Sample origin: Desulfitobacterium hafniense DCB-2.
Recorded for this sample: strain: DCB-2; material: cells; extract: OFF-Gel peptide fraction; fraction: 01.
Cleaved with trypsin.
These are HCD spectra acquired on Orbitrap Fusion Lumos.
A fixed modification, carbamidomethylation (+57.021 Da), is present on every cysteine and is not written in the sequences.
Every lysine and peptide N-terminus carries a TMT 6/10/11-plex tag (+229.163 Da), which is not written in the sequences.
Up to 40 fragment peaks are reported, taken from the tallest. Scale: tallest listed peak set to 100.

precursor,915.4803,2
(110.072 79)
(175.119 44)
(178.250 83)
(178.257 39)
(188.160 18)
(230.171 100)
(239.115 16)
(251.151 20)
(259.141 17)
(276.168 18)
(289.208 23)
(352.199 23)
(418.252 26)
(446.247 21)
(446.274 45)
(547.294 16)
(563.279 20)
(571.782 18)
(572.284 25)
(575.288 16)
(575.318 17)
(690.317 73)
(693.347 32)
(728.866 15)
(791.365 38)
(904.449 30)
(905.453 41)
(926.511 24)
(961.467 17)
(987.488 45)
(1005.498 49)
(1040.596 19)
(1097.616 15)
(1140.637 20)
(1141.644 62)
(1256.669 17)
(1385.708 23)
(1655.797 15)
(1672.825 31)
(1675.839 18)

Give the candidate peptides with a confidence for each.
  SEEDTITHLEAVTR [confident]

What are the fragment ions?
immonium H (110.072) | y(1) (175.119) | tag ion (230.171) | internal TH (239.115) | internal HL (251.151) | y(2)-NH3 (259.141) | y(2) (276.168) | a(1) (289.208) | internal ITH (352.199) | a(2) (418.252) | b(2) (446.247) | y(4) (446.274) | a(3) (547.294) | b(8)^2 (571.782) | b(8)^2 M+1 (572.284) | b(3) (575.288) | y(5) (575.318) | b(4) (690.317) | b(5) (791.365) | b(6) (904.449) | y(8) (926.511) | b(7)-H2O (987.488) | b(7) (1005.498) | y(10) (1140.637)

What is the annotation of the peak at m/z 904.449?
At m/z 904.449: b(6), corresponding to the first 6 residues (SEEDTI), charge 1+.